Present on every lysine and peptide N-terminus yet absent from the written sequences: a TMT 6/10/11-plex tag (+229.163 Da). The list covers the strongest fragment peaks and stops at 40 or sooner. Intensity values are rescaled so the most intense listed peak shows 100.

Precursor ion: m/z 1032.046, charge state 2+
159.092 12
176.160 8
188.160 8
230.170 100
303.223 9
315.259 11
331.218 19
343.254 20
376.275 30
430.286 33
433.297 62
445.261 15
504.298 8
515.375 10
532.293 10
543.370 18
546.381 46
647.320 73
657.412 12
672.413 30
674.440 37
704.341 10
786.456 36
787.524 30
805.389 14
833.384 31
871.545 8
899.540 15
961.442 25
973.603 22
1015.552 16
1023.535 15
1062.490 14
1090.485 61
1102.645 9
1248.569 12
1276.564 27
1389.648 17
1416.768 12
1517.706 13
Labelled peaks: 376.275 y1, 433.297 y2, 546.381 y3, 674.440 y4, 787.524 y5, 973.603 y6, 1102.645 y7, 1416.768 y10, 331.218 b1, 445.261 b2, 532.293 b3, 647.320 b4, 704.341 b5, 833.384 b6, 961.442 b7, 1090.485 b8, 1276.564 b9, 1389.648 b10, 1517.706 b11, 657.412 y4-NH3, 303.223 a1, 504.298 a3, 805.389 a6, 1062.490 a8, 1248.569 a9, 1023.535 parent-NH3^2, 159.092 immonium W, 230.170 tag ion
Proposed peptide: TNSDGEQEWLQLGK
Probability correct: 99%
Molecular formula: C84[13C]8H145N21[15N]2O30
Calculated monoisotopic mass: 2062.0737 Da
Intensity explained: 78%
Cleavages seen: 13 of 13
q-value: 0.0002
From protein: Peptidylglycine alpha-hydroxylating monooxygenase (Phm, O01404)
Protein's organism: Drosophila melanogaster
Neutral mass: 2062.077 Da

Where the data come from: In terms of species, the sample is from Drosophila melanogaster. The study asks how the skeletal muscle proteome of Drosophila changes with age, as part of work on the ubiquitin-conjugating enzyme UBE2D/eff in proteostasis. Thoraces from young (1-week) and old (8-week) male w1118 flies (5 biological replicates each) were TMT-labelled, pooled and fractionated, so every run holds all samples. Conditions of this sample: run type: fraction series; strain: w1118; material: thorax (skeletal muscle), male; mixed conditions: age 1 week and 8 weeks; fraction: 14. The sample was digested using trypsin. Acquired on Orbitrap Fusion with HCD.